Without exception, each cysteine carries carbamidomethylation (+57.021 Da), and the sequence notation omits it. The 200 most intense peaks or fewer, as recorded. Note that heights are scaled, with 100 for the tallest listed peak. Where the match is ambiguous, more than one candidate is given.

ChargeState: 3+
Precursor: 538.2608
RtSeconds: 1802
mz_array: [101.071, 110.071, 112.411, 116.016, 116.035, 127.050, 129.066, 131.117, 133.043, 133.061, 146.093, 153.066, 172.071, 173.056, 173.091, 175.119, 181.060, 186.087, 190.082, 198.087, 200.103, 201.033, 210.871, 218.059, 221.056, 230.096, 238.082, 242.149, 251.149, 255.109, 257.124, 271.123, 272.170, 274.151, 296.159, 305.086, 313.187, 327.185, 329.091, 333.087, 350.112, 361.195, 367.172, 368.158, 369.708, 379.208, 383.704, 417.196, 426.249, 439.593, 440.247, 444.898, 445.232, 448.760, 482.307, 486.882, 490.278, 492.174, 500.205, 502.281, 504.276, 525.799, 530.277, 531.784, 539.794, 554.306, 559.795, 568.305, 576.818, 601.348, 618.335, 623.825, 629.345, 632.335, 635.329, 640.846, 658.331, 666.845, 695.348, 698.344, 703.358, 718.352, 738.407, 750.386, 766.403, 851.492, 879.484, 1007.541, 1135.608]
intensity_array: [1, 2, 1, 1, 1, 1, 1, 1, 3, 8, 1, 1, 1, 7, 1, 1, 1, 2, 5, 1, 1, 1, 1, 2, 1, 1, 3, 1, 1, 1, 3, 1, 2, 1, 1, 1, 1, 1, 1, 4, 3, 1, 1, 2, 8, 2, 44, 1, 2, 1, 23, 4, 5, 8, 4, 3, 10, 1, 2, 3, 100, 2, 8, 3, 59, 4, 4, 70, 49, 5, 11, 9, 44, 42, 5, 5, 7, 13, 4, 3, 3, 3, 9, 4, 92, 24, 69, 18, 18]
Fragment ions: 101.07 [imm. Q] | 110.07 [imm. H] | 116.04 [y1-NH3] | 129.07 [int(AG)] | 133.04 [imm. C(cam)] | 133.06 [y1] | 172.07 [y2-H2O] | 173.06 [y2-NH3] | 186.09 [int(GQ)] | 190.08 [y2] | 200.10 [int(QA)] | 218.06 [int(CG)] | 242.15 [int(LQ)] | 251.15 [int(HL)] | 257.12 [int(QAG)] | 271.12 [b2-NH3] | 313.19 [int(LQA)] | 333.09 [y3-NH3] | 350.11 [y3] | 379.21 [int(HLQ)] | 383.70 [b6(2+)] | 417.20 [b3] | 440.25 [b7(2+)] | 502.28 [a4] | 504.28 [b8(2+)] | 530.28 [b4] | 559.80 [b10-NH3(2+)] | 568.31 [b10(2+)] | 601.35 [a5] | 623.83 [b11-NH3(2+)] | 629.35 [b5] | 632.34 [b11(2+)] | 738.41 [a6] | 766.40 [b6] | 851.49 [a7] | 879.48 [b7] | 1007.54 [b8] | 1135.61 [b10]
ID: MREIVHLQAGQCGN (50%); MREIVHIQAGQCGN (50%)
The sequence fits with Ile and with Leu.

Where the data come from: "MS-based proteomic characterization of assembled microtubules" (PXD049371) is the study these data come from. Derived from Bos taurus. Sample conditions: material: purified brain tubulin; treatment: none (purified tubulin). The protein sample was treated with trypsin for digestion. MS/MS acquired on Q Exactive HF.